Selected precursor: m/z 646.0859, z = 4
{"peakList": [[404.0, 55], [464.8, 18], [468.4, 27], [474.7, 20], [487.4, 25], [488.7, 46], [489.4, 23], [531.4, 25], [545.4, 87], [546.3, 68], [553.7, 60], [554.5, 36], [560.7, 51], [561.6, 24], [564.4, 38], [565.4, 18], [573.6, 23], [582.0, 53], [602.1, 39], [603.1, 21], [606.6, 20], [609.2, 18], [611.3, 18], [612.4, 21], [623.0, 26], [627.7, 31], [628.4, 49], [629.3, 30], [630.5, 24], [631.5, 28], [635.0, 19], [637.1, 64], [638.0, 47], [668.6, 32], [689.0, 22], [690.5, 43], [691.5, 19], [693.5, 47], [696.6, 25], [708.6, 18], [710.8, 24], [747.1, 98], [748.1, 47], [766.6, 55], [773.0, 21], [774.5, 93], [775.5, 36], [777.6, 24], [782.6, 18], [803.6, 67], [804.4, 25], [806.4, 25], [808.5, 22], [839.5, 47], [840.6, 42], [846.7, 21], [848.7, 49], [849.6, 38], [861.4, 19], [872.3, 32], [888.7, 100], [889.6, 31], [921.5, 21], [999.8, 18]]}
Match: RC(cam)LGPPSAHLLSEELDLEFNKR, probability 0.99
Modified residues: carbamidomethylation on C2 | Elemental formula: C112H181N33O35S | Error: +1.0 ppm | Intensity explained: 34% | Bonds covered: 11 of 21 | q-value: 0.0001 | Measured neutral mass: 2580.314 Da
Interpreted peaks: 888.7 is b16^2+, 747.1 is y12^2+, 774.5 is b14^2+, 545.4 is b10^2+, 803.6 is y13^2+, 839.5 is b8, 693.5 is y5, 690.5 is y11^2+, 602.1 is b11^2+, 564.4 is y4, 872.3 is y14^2+, 806.4 is y6, 487.4 is b4, 921.5 is y7, 565.4 is y4 iso1, 999.8 is y17^2+

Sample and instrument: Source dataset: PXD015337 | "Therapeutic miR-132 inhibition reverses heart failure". The biological material was derived from Rattus norvegicus. Sample conditions: material: neonatal rat cardiomyocytes, membrane protein fraction. The peptides result from digestion with trypsin. Spectra from Orbitrap Fusion Lumos. Fragment masses are of low resolution, good to about 0.5 m/z.